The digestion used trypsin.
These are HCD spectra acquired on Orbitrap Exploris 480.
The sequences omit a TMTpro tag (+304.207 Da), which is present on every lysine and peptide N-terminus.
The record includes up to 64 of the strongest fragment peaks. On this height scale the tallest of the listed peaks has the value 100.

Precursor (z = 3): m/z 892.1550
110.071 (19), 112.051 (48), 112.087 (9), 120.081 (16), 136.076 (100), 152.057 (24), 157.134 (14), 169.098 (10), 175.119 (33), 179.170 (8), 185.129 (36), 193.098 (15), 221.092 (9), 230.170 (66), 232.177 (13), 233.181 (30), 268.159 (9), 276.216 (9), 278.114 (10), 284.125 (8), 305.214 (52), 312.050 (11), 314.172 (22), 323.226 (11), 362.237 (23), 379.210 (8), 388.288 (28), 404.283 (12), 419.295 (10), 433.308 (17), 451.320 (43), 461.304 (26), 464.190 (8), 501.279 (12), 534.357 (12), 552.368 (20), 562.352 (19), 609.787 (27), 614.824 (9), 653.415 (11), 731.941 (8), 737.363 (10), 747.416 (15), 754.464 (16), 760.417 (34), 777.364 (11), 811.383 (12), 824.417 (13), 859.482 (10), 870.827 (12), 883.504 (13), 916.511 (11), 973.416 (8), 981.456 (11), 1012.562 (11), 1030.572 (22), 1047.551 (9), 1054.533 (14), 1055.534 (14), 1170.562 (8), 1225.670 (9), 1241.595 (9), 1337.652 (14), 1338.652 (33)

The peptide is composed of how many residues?
It has 16 residues.

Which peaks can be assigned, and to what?
451.32 = y1; 552.37 = y2; 653.42 = y3; 754.46 = y4; 883.50 = y5; 1030.57 = y6; 731.94 = y7(2+); 362.24 = b1; 461.30 = b2; 562.35 = b3; 824.42 = b5; 1012.56 = y6-H2O; 760.42 = b5-CH4SO; 859.48 = b6-CH4SO; 916.51 = b7-CH4SO; 1047.55 = b8-CH4SO; 433.31 = a2; 534.36 = a3; 870.83 = precursor-CH4SO(3+); 120.08 = imm. F; 305.21 = cleaved tag

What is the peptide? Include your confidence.
GVTM[Oxidation]DVGMTKFETTTK
Confidence: 0.98
Other possibilities: none

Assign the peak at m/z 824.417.
That peak, m/z 824.417, is b5: the first 5 residues (GVTMD), charge 1+.